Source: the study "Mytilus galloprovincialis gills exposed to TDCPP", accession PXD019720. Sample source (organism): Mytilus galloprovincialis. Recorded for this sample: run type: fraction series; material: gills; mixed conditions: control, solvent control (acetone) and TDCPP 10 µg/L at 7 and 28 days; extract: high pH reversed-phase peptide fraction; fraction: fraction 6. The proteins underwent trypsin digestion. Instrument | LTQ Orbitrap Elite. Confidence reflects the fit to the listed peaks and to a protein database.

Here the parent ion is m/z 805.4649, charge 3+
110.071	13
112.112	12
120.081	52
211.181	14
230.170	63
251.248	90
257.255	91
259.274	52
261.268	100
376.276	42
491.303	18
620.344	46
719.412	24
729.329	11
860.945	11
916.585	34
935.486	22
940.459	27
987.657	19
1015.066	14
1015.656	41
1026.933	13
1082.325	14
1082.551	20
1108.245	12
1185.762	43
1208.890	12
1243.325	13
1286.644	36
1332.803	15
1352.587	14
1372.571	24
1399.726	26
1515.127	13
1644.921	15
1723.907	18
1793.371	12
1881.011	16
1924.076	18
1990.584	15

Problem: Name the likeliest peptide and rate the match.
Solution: [+229.1629]-DK[+229.1629]LTVIGFFESVEDK[+229.1629]
Probability correct: 99%

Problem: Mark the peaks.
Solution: 120.081 is immonium F, 230.170 is whole tag, 376.276 is y_1, 491.303 is y_2, 620.344 is y_3, 719.412 is y_4, 916.585 is b_4, 935.486 is y_6, 987.657 is a_5, 1015.656 is b_5, 1082.551 is y_7, 1185.762 is b_7, 1286.644 is y_9, 1399.726 is y_10, 1924.076 is b_13

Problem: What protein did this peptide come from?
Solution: Protein disulfide-isomerase (MGAL_10B042352, A0A8B6BL85), residues 278 to 292.

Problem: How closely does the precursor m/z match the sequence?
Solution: Compared with the calculated m/z (805.4644), the error amounts to +0.6 ppm.

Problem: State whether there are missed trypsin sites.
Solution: Count: 1. Location: after K2.